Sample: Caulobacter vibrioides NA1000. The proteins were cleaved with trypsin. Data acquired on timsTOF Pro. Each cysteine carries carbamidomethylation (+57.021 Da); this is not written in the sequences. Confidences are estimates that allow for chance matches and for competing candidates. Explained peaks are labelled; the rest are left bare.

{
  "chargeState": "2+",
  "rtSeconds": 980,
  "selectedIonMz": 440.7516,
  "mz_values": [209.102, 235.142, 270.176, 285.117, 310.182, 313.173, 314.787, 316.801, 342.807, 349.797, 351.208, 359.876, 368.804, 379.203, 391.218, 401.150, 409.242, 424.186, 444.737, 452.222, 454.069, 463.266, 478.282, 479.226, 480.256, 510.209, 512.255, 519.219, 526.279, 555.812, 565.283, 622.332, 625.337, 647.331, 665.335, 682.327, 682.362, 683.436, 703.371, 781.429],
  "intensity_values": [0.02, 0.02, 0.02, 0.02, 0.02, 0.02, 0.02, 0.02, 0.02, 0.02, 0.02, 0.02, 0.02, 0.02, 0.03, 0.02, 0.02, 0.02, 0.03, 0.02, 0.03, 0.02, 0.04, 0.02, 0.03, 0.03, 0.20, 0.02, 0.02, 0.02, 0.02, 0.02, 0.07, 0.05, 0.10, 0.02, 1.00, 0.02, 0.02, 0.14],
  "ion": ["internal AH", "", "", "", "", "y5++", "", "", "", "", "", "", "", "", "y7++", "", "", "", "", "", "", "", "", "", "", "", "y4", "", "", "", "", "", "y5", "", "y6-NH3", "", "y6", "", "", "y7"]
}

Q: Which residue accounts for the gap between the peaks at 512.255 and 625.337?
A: A gap of 113.082 fits leucine or isoleucine (L/I), residue mass 113.084.

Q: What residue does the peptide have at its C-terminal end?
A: Arginine [R].

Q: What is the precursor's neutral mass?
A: Using (m/z − 1.00728) × 2, the mass is 879.489 Da.

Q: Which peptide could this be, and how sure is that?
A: VVGLAHER
Estimated confidence: 0.98

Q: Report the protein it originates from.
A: Bifunctional protein GlmU (glmU, B8GYT1), residues 212 to 219.

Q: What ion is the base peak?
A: m/z 682.362 = y6; the last 6 residues (GLAHER), charge 1+.

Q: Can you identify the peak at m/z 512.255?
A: m/z 512.255, ion y4, the last 4 residues (AHER), charge 1+.

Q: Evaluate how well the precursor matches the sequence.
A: The computed m/z is 440.7536; the error is therefore -4.5 ppm.